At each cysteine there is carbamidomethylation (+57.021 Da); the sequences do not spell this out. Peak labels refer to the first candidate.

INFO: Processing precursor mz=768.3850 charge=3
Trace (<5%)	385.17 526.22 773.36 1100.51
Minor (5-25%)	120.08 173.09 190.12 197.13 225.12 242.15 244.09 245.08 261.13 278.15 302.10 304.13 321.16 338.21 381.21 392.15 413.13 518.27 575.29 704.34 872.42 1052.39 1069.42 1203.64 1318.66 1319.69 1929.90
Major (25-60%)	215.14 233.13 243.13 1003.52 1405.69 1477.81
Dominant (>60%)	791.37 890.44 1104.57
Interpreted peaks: y7 at 791.37, y10 at 1104.57, y8 at 890.44, a2 at 215.14, y13 at 1405.69, y9 at 1003.52, b2 at 243.13, imm(F) at 120.08, int DEG at 302.10, y5 at 575.29, y6 at 704.34, y11 at 1203.64, y18-H2O at 1929.90, y4 at 518.27, int LQ at 242.15, y12 at 1318.66, int QD at 244.09, y8-H2O at 872.42, y3 at 381.21, b3-H2O at 338.21, int DE at 245.08, b2-H2O at 225.12, b10 at 1100.51, y7-H2O at 773.36
Leading candidate: ELLQDEGLSDVTLVSEGHSFK
Confidence: near certain
Modified residues: none | Precursor mass error: +0.1 ppm | Matched intensity: 74% | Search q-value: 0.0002 | Protein match: Uncharacterized protein LOC113501141 (LOC113501141, A0A7E5WCT4) | Position in protein: 23-43 | Order not fixed by the main ion series: E1-L2, L3-L8, S19-K21

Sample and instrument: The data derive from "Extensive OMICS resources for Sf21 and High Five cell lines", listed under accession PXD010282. Organisms in this study: Spodoptera frugiperda and Trichoplusia ni. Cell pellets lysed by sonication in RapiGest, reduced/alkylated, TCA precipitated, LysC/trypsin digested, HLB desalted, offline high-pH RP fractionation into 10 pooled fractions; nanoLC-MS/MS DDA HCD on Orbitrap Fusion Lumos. Conditions of this sample: strain: High Five; material: cells; extract: tryptic peptides, high pH reversed-phase prefractionated; method: MaxQuant Andromeda peak list, HCD FTMS. Digestion: trypsin. Peaks come from MaxQuant's processed lists, in which most multiply charged fragments are given as 1+.